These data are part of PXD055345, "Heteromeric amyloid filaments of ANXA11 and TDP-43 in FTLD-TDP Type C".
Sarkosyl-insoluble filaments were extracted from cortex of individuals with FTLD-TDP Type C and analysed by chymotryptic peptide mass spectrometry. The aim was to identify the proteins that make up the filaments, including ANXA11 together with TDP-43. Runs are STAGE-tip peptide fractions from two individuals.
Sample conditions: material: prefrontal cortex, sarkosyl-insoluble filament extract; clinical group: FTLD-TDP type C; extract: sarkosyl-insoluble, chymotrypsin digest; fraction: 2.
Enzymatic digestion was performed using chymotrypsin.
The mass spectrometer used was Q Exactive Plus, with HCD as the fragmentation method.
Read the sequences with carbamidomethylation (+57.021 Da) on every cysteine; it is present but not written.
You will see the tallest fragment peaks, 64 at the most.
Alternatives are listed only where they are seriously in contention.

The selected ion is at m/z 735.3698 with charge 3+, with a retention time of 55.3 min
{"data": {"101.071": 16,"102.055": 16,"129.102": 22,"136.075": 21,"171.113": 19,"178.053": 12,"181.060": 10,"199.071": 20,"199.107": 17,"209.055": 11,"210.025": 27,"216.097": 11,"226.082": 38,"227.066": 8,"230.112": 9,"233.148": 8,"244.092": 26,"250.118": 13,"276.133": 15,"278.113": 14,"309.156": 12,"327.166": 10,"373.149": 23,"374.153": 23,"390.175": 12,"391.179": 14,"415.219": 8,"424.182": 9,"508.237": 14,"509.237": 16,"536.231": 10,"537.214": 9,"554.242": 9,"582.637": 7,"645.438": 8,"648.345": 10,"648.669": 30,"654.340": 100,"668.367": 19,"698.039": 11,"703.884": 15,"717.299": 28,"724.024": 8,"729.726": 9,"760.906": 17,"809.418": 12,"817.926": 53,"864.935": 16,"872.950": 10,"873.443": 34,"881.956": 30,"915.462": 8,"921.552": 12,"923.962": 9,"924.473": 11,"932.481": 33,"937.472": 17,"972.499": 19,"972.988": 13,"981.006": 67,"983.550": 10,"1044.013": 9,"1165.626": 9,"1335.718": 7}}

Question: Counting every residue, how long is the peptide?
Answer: The peptide has 19 residues.

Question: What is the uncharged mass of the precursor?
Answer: 2203.088 Da. Working: subtract the proton mass 1.00728 from the m/z, then multiply by 3.

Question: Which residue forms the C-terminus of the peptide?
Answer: L/I (leucine or isoleucine).

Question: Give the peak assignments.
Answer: y2 (233.15) | y5 (645.44) | y7 (921.55) | y9 (1165.63) | y11 (1335.72) | y11++ (668.37) | y12++ (703.88) | y13++ (760.91) | y14++ (817.93) | y15++ (881.96) | y16++ (932.48) | y17++ (981.01) | y17+++ (654.34) | b2 (244.09) | y14-NH3++ (809.42) | y15-H2O++ (872.95) | y15-NH3++ (873.44) | y16-NH3++ (923.96) | y17-NH3++ (972.50) | b2-H2O (226.08) | b2-NH3 (227.07) | b4-H2O (424.18) | a1 (102.06) | a2 (216.10) | GL internal (171.11) | PT internal (199.11) | TQ internal (230.11) | PTQ-H2O internal (309.16) | PTQ internal (327.17) | Q immonium (101.07)

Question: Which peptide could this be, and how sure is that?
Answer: ENPTQNNAGLEDFERKKTL
Est. probability: 99%